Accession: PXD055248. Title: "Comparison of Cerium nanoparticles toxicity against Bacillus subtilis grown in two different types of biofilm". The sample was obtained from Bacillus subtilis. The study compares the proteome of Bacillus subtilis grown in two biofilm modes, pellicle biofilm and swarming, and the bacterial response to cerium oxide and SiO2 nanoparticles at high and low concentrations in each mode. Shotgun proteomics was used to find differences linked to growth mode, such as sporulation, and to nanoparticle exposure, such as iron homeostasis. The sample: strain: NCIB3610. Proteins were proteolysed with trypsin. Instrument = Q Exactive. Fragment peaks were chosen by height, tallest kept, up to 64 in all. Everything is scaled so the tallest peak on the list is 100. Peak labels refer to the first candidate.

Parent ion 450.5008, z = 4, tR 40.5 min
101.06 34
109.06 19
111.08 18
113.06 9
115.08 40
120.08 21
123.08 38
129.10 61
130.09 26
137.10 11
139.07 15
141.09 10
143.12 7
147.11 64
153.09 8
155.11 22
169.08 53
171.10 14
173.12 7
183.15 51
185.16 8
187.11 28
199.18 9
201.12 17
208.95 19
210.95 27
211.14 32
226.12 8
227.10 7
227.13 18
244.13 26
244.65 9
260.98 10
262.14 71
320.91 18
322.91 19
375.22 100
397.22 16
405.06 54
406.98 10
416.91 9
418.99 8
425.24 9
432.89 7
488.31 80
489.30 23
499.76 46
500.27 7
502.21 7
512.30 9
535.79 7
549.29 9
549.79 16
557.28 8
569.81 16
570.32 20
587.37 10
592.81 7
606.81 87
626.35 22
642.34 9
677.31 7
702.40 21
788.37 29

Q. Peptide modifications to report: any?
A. The answer is no.

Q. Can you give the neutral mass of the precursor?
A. That works out to 1797.974 Da: (m/z − 1.00728) × 4.

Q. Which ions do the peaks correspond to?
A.
| m/z | ion |
|---|---|
| 129.10 | y1-H2O |
| 130.09 | y1-NH3 |
| 147.11 | y1 |
| 226.12 | b2-H2O |
| 227.10 | b2-NH3 |
| 244.13 | b2 |
| 244.65 | y4^2 |
| 262.14 | y2 |
| 375.22 | y3 |
| 488.31 | y4 |
| 499.76 | b9^2 |
| 502.21 | b4 |
| 549.29 | b10^2 |
| 587.37 | y5 |
| 606.81 | b11^2 |
| 702.40 | y6 |
| 788.37 | b7 |

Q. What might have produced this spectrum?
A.
  KDEETGKPLVDVILDK, probability 99%

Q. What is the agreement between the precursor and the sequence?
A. Using the theoretical m/z of 450.5004, one obtains an error of +0.9 ppm.

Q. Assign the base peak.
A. The ion y3 gives the peak at m/z 375.22; it corresponds to the last 3 residues (LDK), charge 1+.

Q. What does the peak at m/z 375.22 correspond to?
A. Identity of m/z 375.22: y3 - the last 3 residues (LDK), charge 1+.

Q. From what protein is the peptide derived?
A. 6-phosphogluconate dehydrogenase, NADP(+)-dependent, decarboxylating (gndA, P80859), residues 241 to 256.